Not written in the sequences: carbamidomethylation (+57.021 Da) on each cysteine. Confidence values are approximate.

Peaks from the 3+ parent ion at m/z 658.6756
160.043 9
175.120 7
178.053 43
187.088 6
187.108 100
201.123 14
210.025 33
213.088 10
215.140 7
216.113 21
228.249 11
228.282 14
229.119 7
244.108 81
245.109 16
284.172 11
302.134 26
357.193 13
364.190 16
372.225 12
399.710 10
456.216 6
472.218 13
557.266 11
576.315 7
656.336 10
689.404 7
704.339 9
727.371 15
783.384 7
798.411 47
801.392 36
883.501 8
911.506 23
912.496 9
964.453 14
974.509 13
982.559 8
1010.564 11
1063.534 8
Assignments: y2 +HK = 284.172 | y4 +GD = 456.216 | y6 +FT = 704.339 | y7 +P = 801.392 | y8 +Y = 964.453 | y9 +V = 1063.534 | b5 = 557.266 | b6 +V = 656.336 | b7 +A = 727.371 | b7^2 = 364.190 | b8 +A = 798.411 | b8^2 = 399.710 | b9 +I = 911.506 | b10 +V = 1010.564 | y7-18 = 783.384 | a9 = 883.501
Best match: RSEPSVAAIVYPFTGDHK
Conf.: confident
Runners-up: -
Mods: none; Mass error: +2.2 ppm; Intensity explained: 33%; Backbone bonds with an ion: 10 of 17; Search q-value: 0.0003; Precursor neutral mass: 1973.005 Da; Order not fixed by the main ion series: R1-S5, F13-T14, G15-D16, H17-K18

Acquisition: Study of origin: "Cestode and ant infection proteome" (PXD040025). Sampled organism(s): Temnothorax nylanderi. Protease: trypsin. These are HCD spectra acquired on Q Exactive HF.